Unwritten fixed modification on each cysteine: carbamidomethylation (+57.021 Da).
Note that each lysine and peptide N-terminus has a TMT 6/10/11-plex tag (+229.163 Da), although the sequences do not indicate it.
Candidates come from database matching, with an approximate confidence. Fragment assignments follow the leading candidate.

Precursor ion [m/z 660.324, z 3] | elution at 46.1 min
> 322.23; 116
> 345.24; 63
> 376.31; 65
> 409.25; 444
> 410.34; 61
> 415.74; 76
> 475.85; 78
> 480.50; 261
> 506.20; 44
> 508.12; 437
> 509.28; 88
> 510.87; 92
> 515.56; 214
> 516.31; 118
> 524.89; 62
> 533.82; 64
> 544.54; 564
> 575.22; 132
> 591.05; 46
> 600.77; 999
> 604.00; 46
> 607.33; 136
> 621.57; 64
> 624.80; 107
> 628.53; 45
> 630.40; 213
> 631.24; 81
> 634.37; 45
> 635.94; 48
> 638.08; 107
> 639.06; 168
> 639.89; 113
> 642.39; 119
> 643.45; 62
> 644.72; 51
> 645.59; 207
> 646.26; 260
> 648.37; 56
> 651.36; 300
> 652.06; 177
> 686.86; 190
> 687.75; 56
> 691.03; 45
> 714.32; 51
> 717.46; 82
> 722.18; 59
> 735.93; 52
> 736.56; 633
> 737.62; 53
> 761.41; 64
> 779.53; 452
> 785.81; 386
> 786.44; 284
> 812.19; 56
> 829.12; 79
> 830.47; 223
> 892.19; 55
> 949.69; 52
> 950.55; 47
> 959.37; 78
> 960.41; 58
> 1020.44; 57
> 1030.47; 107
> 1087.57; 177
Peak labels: 322.23 (y2); 409.25 (y3); 508.12 (y4); 607.33 (y5); 779.53 (y7); 510.87 (y10^2+); 575.22 (y11^2+); 717.46 (b4); 830.47 (b5); 959.37 (b6); 480.50 (b6^2+); 1030.47 (b7); 1087.57 (b8); 544.54 (b8^2+); 600.77 (b9^2+); 686.86 (b11^2+); 736.56 (b12^2+); 785.81 (b13^2+); 761.41 (y7-H2O); 410.34 (y3 13C); 509.28 (y4 13C); 960.41 (b6 13C)
First choice: ENDEIEAGIDGVVSM[Oxidation]R
Match probability: 99%
Molecular formula: C78[13C]4H136N21[15N]O32S; Theoretical neutral mass: 1977.9516 Da; Intensity explained: 59%; Backbone bonds with an ion: 10 of 15; Precursor neutral mass: 1977.950 Da; Order taken from the database: E1-E4, D10-G11, M15-R16

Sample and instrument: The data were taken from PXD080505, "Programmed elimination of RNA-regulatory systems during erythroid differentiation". The study's record names Homo sapiens and Mus musculus. Sample conditions: material: sorted blood reticulocytes; method: TMT multiplexed, SPS-MS3 with FAIMS; fraction: BPRP fraction 04. The peptides come from proteins digested with trypsin. Dissociation method: CID. Expect fragment mass errors of up to 0.5 m/z.